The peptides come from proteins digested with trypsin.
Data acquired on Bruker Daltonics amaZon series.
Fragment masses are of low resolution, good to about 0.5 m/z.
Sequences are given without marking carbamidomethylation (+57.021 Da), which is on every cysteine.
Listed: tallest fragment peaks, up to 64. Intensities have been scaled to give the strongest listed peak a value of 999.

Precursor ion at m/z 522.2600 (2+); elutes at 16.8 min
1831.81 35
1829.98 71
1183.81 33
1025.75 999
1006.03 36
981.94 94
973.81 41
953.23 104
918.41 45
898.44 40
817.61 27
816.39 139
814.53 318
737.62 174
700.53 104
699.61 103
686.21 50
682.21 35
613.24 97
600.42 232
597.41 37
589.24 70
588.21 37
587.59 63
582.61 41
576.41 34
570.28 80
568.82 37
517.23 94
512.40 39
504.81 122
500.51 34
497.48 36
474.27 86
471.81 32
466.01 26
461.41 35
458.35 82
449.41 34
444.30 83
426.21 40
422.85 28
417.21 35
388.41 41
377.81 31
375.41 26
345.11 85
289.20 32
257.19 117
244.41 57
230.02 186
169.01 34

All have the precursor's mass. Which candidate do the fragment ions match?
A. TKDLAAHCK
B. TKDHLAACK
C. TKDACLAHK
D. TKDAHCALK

The peptide is TKDLAAHCK (A).

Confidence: 99%
Matched peaks: y(3) 444.30 | y(6) 699.61 | y(7) 814.53 | y(8)++ 471.81 | b(3) 345.11 | b(4) 458.35 | b(6) 600.42 | b(7) 737.62 | b(8)++ 449.41 | y(2)-H2O 289.20 | y(3)-H2O 426.21 | b(5)-NH3 512.40 | b(2) or b(4)++ 230.02